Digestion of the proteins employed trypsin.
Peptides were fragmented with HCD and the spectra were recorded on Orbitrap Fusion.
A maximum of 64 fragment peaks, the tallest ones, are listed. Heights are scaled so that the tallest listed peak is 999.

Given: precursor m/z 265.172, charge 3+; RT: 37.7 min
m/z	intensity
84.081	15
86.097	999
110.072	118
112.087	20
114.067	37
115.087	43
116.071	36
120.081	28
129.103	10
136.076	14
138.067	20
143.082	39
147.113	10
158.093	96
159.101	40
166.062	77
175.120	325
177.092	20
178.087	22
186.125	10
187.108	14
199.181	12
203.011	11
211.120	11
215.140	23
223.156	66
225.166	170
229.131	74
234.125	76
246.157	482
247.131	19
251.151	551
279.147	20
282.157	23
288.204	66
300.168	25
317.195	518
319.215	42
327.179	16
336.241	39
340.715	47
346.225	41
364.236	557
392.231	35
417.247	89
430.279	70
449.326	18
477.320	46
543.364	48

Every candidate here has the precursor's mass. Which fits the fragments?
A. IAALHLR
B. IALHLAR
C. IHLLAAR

C (IHLLAAR).

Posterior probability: 99%
Marked peaks:
86.097,immonium L/I
110.072,immonium H
112.087,immonium R-17
115.087,int AA-28
143.082,int AA
158.093,y1-17
159.101,y3^2
175.120,y1
223.156,a2
229.131,y2-17
246.157,y2
251.151,b2
300.168,y3-17
317.195,y3
336.241,a3
340.715,y6^2
346.225,b3-18
364.236,b3
430.279,y4
449.326,a4
477.320,b4
543.364,y5